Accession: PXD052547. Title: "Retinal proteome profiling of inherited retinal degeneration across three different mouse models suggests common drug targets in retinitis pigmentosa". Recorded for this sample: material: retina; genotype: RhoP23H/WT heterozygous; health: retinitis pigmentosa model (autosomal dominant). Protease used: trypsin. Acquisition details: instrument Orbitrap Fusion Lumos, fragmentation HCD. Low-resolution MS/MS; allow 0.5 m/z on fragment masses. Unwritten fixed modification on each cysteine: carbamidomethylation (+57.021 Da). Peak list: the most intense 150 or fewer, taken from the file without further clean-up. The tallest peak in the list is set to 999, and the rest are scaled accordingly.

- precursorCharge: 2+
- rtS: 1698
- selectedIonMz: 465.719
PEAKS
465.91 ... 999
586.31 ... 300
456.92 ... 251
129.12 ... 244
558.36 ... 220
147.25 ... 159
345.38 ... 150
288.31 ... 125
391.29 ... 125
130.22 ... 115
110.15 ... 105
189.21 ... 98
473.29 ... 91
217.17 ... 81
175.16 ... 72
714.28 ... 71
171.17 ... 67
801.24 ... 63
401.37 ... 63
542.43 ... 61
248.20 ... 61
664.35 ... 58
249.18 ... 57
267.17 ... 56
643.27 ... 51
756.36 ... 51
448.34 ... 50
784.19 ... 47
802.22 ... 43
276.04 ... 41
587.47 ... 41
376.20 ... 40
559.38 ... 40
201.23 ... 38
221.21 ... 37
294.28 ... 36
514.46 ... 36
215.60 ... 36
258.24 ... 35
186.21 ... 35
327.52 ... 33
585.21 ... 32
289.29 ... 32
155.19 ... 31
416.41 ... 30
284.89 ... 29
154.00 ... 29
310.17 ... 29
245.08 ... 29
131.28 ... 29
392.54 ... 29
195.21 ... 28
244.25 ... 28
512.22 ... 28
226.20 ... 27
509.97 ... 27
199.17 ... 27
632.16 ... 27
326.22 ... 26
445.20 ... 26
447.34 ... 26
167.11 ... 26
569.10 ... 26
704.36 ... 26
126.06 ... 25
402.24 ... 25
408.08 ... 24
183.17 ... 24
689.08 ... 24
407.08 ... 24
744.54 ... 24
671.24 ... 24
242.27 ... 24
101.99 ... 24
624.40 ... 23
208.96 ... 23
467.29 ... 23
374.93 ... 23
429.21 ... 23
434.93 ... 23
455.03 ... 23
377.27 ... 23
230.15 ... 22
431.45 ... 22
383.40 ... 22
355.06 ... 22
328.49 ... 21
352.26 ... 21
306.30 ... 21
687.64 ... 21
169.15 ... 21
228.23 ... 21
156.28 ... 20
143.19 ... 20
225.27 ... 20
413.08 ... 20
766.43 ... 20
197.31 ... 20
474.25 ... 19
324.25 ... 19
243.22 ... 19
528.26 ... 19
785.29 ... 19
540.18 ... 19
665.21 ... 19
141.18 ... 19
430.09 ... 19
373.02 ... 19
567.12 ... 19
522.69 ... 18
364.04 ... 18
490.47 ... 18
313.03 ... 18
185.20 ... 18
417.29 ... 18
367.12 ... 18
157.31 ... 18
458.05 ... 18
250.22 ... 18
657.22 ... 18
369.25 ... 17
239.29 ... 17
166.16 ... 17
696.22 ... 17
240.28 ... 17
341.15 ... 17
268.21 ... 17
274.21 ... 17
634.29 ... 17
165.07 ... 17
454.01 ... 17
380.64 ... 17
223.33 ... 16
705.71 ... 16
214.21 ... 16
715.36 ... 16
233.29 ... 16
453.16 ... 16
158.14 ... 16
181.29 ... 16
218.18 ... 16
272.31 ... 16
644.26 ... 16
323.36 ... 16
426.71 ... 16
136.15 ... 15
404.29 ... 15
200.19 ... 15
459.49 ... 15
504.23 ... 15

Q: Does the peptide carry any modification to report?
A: No reportable modification.

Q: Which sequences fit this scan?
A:
#1 EASGAGDAPR (fairly high)

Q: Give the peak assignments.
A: 175.16: y1, 183.17: b2-18, 201.23: b2, 272.31: y2, 288.31: b3, 326.22: y3-17, 345.38: b4, 401.37: y9(2+), 456.92: parent-18(2+), 473.29: b6, 474.25: b6 M+1, 586.31: y6, 587.47: y6 M+1, 643.27: y7, 644.26: y7 M+1, 756.36: b9, 801.24: y9